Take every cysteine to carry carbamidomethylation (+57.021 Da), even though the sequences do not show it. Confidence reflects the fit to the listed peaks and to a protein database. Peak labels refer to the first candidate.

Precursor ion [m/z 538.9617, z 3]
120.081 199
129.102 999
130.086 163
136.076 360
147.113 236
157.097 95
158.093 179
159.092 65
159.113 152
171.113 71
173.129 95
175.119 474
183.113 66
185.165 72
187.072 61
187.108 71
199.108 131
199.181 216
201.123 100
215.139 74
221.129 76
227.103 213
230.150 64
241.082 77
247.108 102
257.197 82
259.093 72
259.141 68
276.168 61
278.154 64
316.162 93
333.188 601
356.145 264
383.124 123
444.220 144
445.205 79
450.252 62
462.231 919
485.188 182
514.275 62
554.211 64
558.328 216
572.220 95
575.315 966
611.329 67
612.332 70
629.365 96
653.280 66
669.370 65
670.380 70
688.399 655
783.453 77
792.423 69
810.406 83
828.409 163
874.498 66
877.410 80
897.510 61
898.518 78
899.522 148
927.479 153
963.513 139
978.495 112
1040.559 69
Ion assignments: 175.119 y(1) +R, 276.168 y(2) +T, 333.188 y(3) +G, 462.231 y(4) +E, 575.315 y(5) +I, 688.399 y(6) +L, 874.498 y(8) +SV, 257.197 b(2) +KK, 129.102 b(2)^2+, 612.332 b(5) +PEE, 828.409 b(7) +ES, 927.479 b(8) +V, 1040.559 b(9) +L, 158.093 y(1)-17, 259.141 y(2)-17, 316.162 y(3)-17, 444.220 y(4)-18, 445.205 y(4)-17, 810.406 b(7)-18, 159.113 int SV-28, 187.072 int EG, 187.108 int SV, 199.108 int PE-28, 227.103 int PE, 241.082 int EE-18, 259.093 int EE, 356.145 int PEE, 485.188 int PEEE, 572.220 int PEEES
Interpretation: KKPEEESVLIEGTR, probability 0.99
Modifications: none
Backbone bonds with an ion: 10 of 13
Organism: Treponema denticola
Order not shown by the fragments: P3-E5

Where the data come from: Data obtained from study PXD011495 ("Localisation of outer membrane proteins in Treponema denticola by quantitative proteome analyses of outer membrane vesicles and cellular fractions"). Taxon: Treponema denticola ATCC 35405. Experimental condition: strain: ATCC 35405. Enzyme: trypsin. Recorded on Q Exactive.